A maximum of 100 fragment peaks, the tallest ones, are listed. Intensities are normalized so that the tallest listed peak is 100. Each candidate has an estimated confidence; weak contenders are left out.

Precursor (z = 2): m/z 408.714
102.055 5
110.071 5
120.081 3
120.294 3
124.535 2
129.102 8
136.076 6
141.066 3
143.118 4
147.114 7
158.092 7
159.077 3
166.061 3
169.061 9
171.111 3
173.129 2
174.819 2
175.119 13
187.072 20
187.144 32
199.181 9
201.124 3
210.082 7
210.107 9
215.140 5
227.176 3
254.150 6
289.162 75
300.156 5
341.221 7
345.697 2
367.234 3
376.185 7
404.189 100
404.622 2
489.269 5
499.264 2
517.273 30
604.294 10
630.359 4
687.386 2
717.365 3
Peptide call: EGLIDGGR
Estimated confidence: near certain
Alternatives: none
PTMs: none
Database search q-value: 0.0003
Stretches of unproven order: E1-G2
Assignments: 102.055 a1 | 143.118 internal GL-28 | 158.092 y1-17 | 159.077 a2 | 169.061 b2-18 | 171.111 internal GL | 175.119 y1 | 187.072 b2 | 199.181 internal LI-28 | 227.176 internal LI | 289.162 y3 | 300.156 b3 | 404.189 y4 | 499.264 y5-18 | 517.273 y5 | 630.359 y6

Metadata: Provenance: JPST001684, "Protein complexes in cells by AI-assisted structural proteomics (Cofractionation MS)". Source organism: Bacillus subtilis subsp. subtilis str. 168. Experimental condition: strain: 168. Peptides were produced with trypsin as the protease. The mass spectrometer was Q Exactive.